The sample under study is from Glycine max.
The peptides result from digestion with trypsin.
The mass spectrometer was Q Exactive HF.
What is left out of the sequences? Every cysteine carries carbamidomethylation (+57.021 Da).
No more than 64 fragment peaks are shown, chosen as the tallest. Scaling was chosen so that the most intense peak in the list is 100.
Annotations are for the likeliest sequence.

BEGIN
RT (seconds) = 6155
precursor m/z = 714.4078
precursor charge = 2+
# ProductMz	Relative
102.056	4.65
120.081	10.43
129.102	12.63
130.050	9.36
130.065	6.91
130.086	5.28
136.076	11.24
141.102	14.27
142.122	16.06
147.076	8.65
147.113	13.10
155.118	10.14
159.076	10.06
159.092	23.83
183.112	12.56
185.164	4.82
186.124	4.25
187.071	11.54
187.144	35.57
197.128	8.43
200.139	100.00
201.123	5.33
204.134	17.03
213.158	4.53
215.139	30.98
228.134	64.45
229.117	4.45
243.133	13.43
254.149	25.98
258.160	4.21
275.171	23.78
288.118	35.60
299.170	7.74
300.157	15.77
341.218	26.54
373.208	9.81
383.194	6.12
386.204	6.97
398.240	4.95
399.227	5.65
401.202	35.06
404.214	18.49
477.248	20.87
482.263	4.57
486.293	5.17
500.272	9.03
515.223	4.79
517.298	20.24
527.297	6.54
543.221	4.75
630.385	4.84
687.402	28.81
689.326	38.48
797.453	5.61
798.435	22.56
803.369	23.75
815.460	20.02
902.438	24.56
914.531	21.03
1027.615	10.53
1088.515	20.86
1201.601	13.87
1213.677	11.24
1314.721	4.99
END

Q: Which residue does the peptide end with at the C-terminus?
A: Lysine, K.

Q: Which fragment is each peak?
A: 102.06 imm E, 129.10 y_1-H2O, 130.09 y_1-NH3, 147.11 y_1, 186.12 y_2-H2O, 187.14 a_2, 197.13 b_2-H2O, 204.13 y_2, 215.14 b_2, 254.15 b_3-H2O, 275.17 y_3, 288.12 int TGE, 299.17 int QGI, 300.16 int GEL, 373.21 a_4, 383.19 b_4-H2O, 386.20 y_4-H2O, 398.24 int LVQG, 399.23 y_8-H2O²⁺, 401.20 b_4, 404.21 y_4, 500.27 y_5-NH3, 517.30 y_5, 630.39 y_6, 687.40 y_7, 797.45 y_8-H2O, 798.44 b_8, 815.46 y_8, 914.53 y_9, 1027.62 y_10, 1213.68 y_12, 1314.72 y_13

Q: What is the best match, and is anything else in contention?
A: ITGELVQGIIEAGK (0.99)
Probable second peptide in the scan: NILWVNPDCGLK (2+), giving 228.13 b_2, 341.22 b_3, 477.25 y_4, 527.30 b_4, 689.33 y_6, 803.37 y_7, 902.44 y_8, 1088.52 y_9, 1201.60 y_10